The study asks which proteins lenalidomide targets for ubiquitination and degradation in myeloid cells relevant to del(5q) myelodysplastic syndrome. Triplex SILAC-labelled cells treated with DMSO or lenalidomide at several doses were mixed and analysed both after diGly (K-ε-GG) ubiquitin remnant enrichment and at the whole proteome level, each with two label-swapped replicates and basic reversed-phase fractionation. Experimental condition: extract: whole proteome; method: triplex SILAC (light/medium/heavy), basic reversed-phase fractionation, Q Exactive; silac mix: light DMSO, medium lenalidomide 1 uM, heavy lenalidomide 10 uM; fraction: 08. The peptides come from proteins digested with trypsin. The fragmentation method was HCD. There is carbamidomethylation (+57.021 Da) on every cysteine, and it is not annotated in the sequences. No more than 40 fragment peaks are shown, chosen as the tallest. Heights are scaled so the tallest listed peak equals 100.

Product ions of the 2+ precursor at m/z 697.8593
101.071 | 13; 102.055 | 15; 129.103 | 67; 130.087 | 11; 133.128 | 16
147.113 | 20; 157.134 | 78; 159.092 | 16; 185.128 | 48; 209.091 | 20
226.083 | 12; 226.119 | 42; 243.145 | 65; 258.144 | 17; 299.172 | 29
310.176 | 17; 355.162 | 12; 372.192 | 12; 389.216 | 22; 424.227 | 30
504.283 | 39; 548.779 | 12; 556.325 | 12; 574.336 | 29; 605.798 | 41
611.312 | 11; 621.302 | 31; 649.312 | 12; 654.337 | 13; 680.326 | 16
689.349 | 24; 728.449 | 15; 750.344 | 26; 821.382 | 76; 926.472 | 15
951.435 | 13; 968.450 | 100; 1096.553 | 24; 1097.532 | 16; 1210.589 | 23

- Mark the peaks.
  - 147.113: y(1)+ +K
- 389.216: y(3)+ +NQ
- 621.302: y(5)+ +TM
- 750.344: y(6)+ +E
- 821.382: y(7)+ +A
- 968.450: y(8)+ +F
- 1096.553: y(9)+ +K
- 548.779: y(9)++
- 1210.589: y(10)+ +N
- 605.798: y(10)++
- 185.128: b(2)+ +AI
- 299.172: b(3)+ +N
- 574.336: b(5)+ +KF
- 129.103: y(1)-H2O+
- 130.087: y(1)-NH3+
- 258.144: y(2)-NH3+
- 556.325: b(5)-H2O+
- 157.134: a(2)+
- 689.349: precursor-NH3++
- 243.145: internal-NK
- 101.071: imm(Q)
- 102.055: imm(E)

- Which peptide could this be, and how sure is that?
  AINKFAETMNQK (almost certain)

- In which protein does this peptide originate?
  Dedicator of cytokinesis protein 2 (DOCK2, Q92608), residues 1003 to 1014.

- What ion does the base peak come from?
  The signal at m/z 968.450 corresponds to y(8)+, namely the last 8 residues (FAETMNQK), charge 1+.

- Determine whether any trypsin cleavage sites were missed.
  The count is 1, after K4.

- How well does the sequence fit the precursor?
  Since the calculated m/z is 697.8585, the error works out to +1.2 ppm.